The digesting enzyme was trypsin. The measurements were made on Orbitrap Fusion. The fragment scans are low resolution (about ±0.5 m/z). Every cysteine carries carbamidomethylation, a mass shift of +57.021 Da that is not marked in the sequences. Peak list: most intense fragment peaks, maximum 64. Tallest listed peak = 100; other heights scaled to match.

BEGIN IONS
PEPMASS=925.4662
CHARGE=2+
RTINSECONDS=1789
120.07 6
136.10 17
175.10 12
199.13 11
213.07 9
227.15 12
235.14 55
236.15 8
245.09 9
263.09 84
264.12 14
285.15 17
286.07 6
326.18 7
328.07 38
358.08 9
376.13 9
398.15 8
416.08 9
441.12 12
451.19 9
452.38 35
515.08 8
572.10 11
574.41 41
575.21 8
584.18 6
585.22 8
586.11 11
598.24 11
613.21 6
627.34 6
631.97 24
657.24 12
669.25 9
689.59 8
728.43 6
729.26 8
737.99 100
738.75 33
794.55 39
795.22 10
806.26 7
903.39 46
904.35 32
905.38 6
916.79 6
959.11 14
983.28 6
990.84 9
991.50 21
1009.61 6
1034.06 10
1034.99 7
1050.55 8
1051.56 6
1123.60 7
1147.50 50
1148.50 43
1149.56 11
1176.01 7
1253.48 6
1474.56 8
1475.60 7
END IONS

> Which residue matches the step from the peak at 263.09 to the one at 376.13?
With a residue mass of 113.08, leucine or isoleucine (L/I) matches the gap of 113.04.

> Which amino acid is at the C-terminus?
Arginine [R].

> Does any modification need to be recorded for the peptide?
The answer is no.

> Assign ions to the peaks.
imm F at 120.07; imm Y at 136.10; y1 at 175.10; a2 at 235.14; b2-18 at 245.09; b2 at 263.09; b3-18 at 358.08; b3 at 376.13; y3 at 451.19; y7(2+) at 452.38; y9(2+) at 574.41; y4 at 598.24; y10(2+) at 631.97; y5 at 669.25; y11(2+) at 689.59; y12(2+) at 737.99; y13(2+) at 794.55; y6 at 806.26; y7 at 903.39; y7 M+1 at 904.35; y8 at 1050.55; y8 M+1 at 1051.56; y9 at 1147.50; y9 M+1 at 1148.50; y12 at 1474.56; y12 M+1 at 1475.60

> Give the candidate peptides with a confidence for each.
  VYLPDDPFPHAFYLR (confidence 99%)

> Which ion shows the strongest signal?
Assignment for m/z 737.99: y12(2+), i.e. the last 12 residues (PDDPFPHAFYLR), charge 2+.

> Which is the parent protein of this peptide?
Integrator complex subunit 9 (IntS9, Q95TS5, Drosophila melanogaster), residues 354 to 368.

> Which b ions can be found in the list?
b2 and b3.